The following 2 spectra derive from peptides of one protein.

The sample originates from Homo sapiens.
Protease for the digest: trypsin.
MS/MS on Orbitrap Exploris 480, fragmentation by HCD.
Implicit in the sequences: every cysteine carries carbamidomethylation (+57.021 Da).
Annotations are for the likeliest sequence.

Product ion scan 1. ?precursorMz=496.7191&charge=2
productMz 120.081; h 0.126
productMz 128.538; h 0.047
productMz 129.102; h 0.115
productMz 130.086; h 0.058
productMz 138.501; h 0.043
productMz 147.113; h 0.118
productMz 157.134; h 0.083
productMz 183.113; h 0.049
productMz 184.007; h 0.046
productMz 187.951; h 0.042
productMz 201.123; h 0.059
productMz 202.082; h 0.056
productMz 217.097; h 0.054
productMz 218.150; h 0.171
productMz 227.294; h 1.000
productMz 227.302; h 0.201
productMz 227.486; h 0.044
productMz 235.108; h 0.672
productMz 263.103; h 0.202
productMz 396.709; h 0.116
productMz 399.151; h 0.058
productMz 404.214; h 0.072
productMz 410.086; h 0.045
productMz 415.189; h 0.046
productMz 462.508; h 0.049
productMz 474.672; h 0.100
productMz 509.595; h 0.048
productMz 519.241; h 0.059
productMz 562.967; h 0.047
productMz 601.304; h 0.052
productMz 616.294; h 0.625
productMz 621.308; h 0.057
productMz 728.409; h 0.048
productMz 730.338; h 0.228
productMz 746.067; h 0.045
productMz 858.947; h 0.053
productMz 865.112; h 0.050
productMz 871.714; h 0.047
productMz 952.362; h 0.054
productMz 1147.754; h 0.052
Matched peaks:
- y1+, 147.113
- y2+, 218.150
- y4+, 404.214
- y5+, 519.241
- y6+, 616.294
- y7+, 730.338
- b2+, 263.103
- y1-H2O+, 129.102
- y1-NH3+, 130.086
- y2-NH3+, 201.123
- a2+, 235.108
- int(PDAD), 399.151
- Imm-F, 120.081
Assignment: DFNPDADAK - very high, 99%

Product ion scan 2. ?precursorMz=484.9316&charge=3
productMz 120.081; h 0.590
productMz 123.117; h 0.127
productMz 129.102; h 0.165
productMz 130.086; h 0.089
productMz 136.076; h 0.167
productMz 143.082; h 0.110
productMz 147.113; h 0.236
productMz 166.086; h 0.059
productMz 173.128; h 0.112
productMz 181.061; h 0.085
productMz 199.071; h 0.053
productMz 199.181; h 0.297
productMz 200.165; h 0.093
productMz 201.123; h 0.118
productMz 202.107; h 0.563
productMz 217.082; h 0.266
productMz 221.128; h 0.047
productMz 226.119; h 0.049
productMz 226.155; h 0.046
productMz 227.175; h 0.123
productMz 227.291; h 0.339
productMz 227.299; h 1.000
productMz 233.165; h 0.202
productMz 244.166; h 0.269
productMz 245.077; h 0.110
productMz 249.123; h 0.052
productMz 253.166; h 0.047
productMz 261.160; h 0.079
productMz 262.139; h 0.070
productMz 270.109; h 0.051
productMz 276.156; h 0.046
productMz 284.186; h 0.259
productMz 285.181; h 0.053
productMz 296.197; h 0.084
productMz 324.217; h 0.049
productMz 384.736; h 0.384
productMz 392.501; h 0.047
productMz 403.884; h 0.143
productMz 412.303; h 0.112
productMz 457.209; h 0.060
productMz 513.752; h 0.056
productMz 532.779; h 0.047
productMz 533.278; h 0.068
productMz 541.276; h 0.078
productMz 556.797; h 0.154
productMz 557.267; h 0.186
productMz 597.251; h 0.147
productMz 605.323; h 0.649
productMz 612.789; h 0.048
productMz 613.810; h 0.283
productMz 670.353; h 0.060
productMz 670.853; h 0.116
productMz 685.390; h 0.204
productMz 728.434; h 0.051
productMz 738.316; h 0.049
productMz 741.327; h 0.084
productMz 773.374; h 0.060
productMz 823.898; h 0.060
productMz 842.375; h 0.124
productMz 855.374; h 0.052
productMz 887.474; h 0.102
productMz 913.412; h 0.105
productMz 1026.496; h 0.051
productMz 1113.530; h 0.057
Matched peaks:
- y7+, 741.327
- y8+, 842.375
- y9+, 913.412
- y9++, 457.209
- y10+, 1026.496
- y10++, 513.752
- y11+, 1113.530
- y11++, 557.267
- y12++, 613.810
- y13++, 670.353
- b2+, 227.175
- a2+, 199.181
Assignment: ILISLATGHREEGG - very high, 99%

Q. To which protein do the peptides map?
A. Annexin A6 (ANXA6, P08133).

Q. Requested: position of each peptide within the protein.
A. DFNPDADAK (362-370), ILISLATGHREEGG (500-513).

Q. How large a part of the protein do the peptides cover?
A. Residues covered: 23; residues in the protein: 673; coverage: 3%.